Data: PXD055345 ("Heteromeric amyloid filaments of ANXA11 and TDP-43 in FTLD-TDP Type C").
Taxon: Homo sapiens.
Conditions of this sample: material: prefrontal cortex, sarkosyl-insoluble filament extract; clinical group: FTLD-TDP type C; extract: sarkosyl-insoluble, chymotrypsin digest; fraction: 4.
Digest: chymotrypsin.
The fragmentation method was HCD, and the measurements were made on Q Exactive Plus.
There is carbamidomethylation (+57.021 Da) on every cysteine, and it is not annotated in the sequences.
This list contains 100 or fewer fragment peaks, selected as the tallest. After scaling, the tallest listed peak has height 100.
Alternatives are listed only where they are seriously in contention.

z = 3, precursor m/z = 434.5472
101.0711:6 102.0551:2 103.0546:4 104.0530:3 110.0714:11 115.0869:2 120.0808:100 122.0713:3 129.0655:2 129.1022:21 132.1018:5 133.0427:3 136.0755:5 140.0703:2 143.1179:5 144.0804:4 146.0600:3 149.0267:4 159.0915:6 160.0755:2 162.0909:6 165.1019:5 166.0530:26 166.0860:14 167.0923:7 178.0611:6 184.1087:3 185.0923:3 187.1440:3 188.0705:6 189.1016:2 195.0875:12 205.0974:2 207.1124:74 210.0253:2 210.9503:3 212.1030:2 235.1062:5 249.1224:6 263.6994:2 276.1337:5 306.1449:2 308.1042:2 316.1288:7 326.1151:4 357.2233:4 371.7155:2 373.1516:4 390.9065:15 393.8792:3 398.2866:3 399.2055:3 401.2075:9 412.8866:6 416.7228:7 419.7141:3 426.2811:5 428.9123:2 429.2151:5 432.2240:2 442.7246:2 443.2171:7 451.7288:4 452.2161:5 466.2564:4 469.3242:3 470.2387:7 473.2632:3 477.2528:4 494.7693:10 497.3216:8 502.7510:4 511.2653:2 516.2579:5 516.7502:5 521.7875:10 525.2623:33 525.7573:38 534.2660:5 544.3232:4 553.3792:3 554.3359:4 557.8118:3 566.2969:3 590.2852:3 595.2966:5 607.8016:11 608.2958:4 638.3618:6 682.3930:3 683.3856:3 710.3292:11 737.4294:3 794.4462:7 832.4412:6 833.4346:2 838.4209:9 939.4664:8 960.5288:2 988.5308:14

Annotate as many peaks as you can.
166.09 = y(1) +F | 326.12 = y(2) +C | 595.30 = y(4) +RL | 710.33 = y(5) +D | 838.42 = y(6) +K | 419.71 = y(6)^2 | 939.47 = y(7) +T | 470.24 = y(7)^2 | 534.27 = y(8)^2 +Q | 607.80 = y(9)^2 +F | 235.11 = b(2) +SF | 432.22 = b(7)^2 | 308.10 = y(2)-H2O | 525.26 = y(8)-H2O^2 | 525.76 = y(8)-NH3^2 | 207.11 = a(2) | 276.13 = int(FQ) | 101.07 = immonium Q | 120.08 = immonium F | 133.04 = immonium C(cam)

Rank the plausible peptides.
1) SFQTKDRLCF: high

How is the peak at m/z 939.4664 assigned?
At m/z 939.4664 the ion is y(7), which denotes the last 7 residues (TKDRLCF), charge 1+.

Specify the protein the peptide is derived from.
RAC-gamma serine/threonine-protein kinase (AKT3, Q9Y243), residues 214 to 223.

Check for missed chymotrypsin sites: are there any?
2; cleavage was missed after F2 and L8.

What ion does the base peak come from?
The signal at m/z 120.0808 is annotated immonium F: the immonium ion of phenylalanine.